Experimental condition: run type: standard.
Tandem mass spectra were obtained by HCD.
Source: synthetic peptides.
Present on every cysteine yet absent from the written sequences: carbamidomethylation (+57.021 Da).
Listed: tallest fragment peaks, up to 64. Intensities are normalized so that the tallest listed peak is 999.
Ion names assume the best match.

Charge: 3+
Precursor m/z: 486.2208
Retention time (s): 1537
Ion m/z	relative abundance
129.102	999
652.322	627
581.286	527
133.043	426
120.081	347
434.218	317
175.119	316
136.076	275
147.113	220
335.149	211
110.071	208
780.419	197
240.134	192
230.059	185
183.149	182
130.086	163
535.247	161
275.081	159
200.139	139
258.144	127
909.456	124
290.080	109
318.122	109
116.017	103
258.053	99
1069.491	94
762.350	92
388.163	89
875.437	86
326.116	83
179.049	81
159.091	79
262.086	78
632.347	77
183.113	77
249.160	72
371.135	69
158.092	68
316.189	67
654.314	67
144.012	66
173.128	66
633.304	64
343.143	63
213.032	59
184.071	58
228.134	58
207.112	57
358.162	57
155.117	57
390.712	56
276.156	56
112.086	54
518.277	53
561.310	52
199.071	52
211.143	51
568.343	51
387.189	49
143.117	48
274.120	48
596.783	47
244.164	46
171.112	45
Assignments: 175.119 (y1); 335.149 (y2); 434.218 (y3); 581.286 (y4); 652.322 (y5); 780.419 (y6); 390.712 (y6^2+); 909.456 (y7); 1069.491 (y8); 535.247 (y8^2+); 275.081 (b2); 388.163 (b3); 158.092 (y1-NH3); 318.122 (y2-NH3); 258.053 (b2-NH3); 371.135 (b3-NH3); 133.043 (a1); 200.139 (int. KA); 228.134 (int. NI); 240.134 (int. EK-H2O); 258.144 (int. EK); 262.086 (int. CE-CO); 274.120 (int. IC); 290.080 (int. CE); 112.086 (imm. R-NH3); 120.081 (imm. F)
Proposed peptide: CNICEKAFVCR (0.99)
Theoretical neutral mass: 1455.6421 Da
Error: -1.1 ppm
Backbone bonds with an ion: 9 of 10
Precursor neutral mass: 1455.641 Da